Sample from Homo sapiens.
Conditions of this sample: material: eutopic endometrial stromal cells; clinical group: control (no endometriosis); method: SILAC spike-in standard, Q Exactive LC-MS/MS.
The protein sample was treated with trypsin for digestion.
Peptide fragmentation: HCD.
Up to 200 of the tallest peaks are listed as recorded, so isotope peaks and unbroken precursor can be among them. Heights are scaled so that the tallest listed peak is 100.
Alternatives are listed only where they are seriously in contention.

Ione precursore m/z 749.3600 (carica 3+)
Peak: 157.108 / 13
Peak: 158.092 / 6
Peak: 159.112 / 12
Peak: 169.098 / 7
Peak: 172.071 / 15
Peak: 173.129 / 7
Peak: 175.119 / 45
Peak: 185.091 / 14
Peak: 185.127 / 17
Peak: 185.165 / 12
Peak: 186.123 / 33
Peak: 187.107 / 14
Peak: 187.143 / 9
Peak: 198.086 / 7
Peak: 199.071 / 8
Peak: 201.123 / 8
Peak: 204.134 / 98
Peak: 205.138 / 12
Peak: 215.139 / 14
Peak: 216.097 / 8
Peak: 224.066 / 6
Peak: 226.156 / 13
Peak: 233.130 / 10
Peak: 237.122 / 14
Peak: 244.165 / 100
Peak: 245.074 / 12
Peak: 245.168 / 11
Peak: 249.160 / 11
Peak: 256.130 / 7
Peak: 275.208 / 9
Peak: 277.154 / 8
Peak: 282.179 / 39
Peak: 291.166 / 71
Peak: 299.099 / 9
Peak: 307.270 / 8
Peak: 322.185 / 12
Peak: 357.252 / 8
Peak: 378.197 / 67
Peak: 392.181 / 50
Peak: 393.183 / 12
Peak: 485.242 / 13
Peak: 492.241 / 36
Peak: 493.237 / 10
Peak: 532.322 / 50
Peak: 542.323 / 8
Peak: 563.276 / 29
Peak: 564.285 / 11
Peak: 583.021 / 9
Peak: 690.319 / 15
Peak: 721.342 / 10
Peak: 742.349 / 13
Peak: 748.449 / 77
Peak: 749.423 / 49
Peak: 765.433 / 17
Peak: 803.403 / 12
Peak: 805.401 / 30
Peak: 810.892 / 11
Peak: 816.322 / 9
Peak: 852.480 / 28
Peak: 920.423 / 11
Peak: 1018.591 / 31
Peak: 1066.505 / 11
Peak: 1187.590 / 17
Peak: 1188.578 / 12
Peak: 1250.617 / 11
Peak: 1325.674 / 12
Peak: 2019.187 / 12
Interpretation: RQAQ[Deamidated]QERDELADEIANSSGK
Chance of being right: 0.45
Competing matches: RQ[Deamidated]AQQERDELADEIANSSGK [0.40]
The peaks do not settle the modification site.
Species: Homo sapiens
Fragment matches (top candidate):
  204.134 y(2)
  291.166 y(3)
  378.197 y(4)
  492.241 y(5)
  563.276 y(6)
  805.401 y(8)
  920.423 y(9)
  485.242 b(4)
  742.349 b(6)
  721.342 b(12)(2+)
  186.123 y(2)-18
  187.107 y(2)-17
  205.138 y(2) isotope